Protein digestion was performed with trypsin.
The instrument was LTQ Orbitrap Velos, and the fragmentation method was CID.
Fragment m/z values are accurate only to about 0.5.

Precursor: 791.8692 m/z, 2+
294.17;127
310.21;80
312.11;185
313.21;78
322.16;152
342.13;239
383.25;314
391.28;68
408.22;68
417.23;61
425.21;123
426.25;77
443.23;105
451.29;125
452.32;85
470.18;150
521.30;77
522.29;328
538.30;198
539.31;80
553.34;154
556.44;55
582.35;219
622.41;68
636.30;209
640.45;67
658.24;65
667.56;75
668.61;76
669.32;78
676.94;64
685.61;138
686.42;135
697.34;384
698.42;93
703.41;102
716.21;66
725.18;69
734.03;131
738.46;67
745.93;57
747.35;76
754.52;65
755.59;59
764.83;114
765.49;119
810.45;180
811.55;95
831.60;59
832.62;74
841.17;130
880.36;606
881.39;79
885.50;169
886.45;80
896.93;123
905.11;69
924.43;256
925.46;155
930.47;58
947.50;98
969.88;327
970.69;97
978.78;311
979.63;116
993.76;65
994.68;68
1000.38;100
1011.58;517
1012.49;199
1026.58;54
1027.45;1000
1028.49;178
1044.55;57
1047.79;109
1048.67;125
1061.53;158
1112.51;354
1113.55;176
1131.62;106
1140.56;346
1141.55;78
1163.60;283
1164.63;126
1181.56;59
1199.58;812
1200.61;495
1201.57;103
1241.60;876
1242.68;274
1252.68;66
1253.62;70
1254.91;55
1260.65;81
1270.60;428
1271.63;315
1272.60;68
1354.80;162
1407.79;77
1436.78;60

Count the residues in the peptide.
It has 13 residues.

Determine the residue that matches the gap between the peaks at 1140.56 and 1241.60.
Gap: 101.04 | Match: threonine (T) | Residue mass: 101.05

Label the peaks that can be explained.
310.21 [y2 +YK], 522.29 [y4 +PD], 636.30 [y5 +N], 765.49 [y6 +E], 383.25 [y6++], 880.36 [y7 +D], 1027.45 [y8 +F], 1140.56 [y9 +L], 1241.60 [y10 +T], 1354.80 [y11 +I], 342.13 [b3 +NNI], 443.23 [b4 +T], 556.44 [b5 +L], 703.41 [b6 +F], 947.50 [b8 +DE], 1061.53 [b9 +N], 1436.78 [b12 +PDY], 408.22 [y3-NH3], 747.35 [y6-H2O], 538.30 [b5-H2O], 930.47 [b8-NH3], 1044.55 [b9-NH3], 425.21 [y3 or b4-H2O], 881.39 [y7 isotope], 1028.49 [y8 isotope], 1242.68 [y10 isotope]

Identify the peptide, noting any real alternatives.
NNITLFDENPDYK
Reliability: 99%

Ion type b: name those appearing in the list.
b3, b4, b5, b6, b8, b9 and b12.

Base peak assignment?
m/z 1027.45 is y8: the last 8 residues (FDENPDYK), charge 1+.